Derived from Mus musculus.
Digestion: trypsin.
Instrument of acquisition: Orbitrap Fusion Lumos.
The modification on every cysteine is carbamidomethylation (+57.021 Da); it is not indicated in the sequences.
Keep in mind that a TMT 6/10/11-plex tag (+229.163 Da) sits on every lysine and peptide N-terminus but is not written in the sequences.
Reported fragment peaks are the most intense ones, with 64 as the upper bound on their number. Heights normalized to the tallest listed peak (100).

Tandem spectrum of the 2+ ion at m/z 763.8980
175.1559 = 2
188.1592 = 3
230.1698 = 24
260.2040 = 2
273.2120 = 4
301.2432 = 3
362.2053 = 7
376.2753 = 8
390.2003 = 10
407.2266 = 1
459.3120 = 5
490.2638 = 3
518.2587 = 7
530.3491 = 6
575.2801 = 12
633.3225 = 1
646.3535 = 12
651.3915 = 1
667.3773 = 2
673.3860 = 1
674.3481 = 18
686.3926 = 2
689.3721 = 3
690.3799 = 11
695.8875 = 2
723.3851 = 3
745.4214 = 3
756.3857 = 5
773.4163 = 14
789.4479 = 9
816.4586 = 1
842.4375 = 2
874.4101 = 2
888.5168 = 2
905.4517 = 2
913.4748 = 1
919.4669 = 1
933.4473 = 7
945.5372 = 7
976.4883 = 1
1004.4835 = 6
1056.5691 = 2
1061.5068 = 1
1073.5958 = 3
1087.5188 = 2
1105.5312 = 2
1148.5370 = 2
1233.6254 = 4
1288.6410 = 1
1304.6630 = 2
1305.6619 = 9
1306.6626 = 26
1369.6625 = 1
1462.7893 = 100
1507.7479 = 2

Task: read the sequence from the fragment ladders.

The 2+ precursor at m/z 763.8980 corresponds to a neutral mass of 1525.781 Da.

b series, N-terminal residue first, counted from a proton (1.007):
b1 390.2003: +389.1930 = C(+57.02) with the terminal +229.16
b2 518.2587: +128.0584 = Q
b3 575.2801: +57.0214 = G
b4 674.3481: +99.0680 = V
b5 773.4163: +99.0682 = V
b6 933.4473: +160.0310 = C(+57.02)
b7 1004.4835: +71.0362 = A
From the last b ion to the whole peptide (MH+, less water): 504.29 = tentatively K(+229.16) + M(+15.99), order unknown

That gives CQGVVCA(504.29 Da); these steps do not settle the rest.

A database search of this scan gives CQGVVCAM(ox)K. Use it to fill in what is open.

504.29 Da is M(ox)K(tmt), whose residues add up to 504.293.
The whole peptide comes to 1525.782 Da, against 1525.781 measured.

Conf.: 0.99
Fragment ions: 376.2753 (y1), 390.2003 (b1), 518.2587 (b2), 575.2801 (b3), 674.3481 (b4), 773.4163 (b5), 933.4473 (b6), 1004.4835 (b7), 459.3120 (y2-CH4SO), 530.3491 (y3-CH4SO), 690.3799 (y4-CH4SO), 789.4479 (y5-CH4SO), 888.5168 (y6-CH4SO), 945.5372 (y7-CH4SO), 1073.5958 (y8-CH4SO), 756.3857 (b5-NH3), 1087.5188 (b8-CH4SO), 362.2053 (a1), 490.2638 (a2), 646.3535 (a4), 745.4214 (a5), 905.4517 (a6), 976.4883 (a7), 230.1698 (cleaved tag)